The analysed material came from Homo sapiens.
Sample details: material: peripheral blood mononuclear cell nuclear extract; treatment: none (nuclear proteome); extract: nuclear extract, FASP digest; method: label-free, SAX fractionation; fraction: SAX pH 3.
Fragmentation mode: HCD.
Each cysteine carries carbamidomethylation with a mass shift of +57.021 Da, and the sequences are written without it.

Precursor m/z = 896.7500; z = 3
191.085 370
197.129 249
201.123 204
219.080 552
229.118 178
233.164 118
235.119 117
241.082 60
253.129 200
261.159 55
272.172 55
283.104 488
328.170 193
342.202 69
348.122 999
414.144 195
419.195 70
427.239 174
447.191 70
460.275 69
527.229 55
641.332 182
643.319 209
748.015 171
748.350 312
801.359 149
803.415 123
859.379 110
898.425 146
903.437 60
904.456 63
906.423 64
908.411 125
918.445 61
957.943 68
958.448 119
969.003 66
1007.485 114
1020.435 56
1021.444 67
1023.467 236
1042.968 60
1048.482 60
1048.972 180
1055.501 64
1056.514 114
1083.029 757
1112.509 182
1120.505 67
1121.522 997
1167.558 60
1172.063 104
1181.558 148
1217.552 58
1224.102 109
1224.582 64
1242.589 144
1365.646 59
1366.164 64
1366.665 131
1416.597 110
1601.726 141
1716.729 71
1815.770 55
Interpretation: SMEVPVMVVN[Deamidated]GKDDMHDVEDELAK (99%)
PTMs: deamidation on N10
Chemical formula: C112H182N28O42S3
Monoisotopic mass: 2687.2129 Da
Matched intensity: 52%
Bonds covered: 13 of 23
Protein's organism: Homo sapiens
Residues whose order the peaks leave open: S1-M2, P5-V6, G11-K12, D13-M15, V18-D20, E21-K24
Fragment assignments:
y4 460.275
y7 803.415
y8 918.445
y9 1055.501
y12 1416.597
y14++ 801.359
y15 1716.729
y16++ 908.411
y17++ 957.943
y18++ 1023.467
y20++ 1121.522
b2 219.080
b3 348.122
b4 447.191
y2-NH3 201.123
y20-H2O++ 1112.509
a2 191.085
a4 419.195
internal VP 197.129
internal EV 229.118
internal PVM 328.170
internal VPVM 427.239
internal PVMVVN[Deamidated] 641.332
y17++ iso1 958.448